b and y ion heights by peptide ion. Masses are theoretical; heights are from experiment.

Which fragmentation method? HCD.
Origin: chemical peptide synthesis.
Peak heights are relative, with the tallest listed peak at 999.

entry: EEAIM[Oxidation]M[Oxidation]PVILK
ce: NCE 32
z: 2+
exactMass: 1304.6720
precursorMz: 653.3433
mz_values: [147.113, 260.197, 373.281, 933.406, 1046.490, 1159.574]
intensity_values: [999, 795, 121, 545, 560, 190]
annotation: ["y1+", "y2+", "y3+", "b8+", "b9+", "b10+"]

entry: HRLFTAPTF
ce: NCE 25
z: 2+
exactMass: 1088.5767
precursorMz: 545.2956
mz_values: [166.086, 267.134, 294.167, 363.706, 364.187, 407.251, 412.232, 435.224, 462.756, 554.320, 655.367, 726.405, 796.424, 924.505, 952.525]
intensity_values: [182, 83, 38, 132, 552, 18, 206, 60, 432, 67, 99, 999, 17, 137, 29]
annotation: ["y1+", "y2+", "b2+", "b6++", "y3+", "b3+", "b7++", "y4+", "b8++", "b4+", "b5+", "b6+", "y7+", "b8+", "y8+"]

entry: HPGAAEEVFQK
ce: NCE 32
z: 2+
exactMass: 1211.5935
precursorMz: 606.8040
mz_values: [147.113, 235.119, 275.171, 422.240, 538.275, 692.300, 791.368, 921.468, 938.437, 978.489, 1075.542]
intensity_values: [803, 999, 164, 185, 702, 287, 327, 141, 170, 235, 322]
annotation: ["y1+", "b2+", "y2+", "y3+", "y10++", "b7+", "b8+", "y8+", "b9+", "y9+", "y10+"]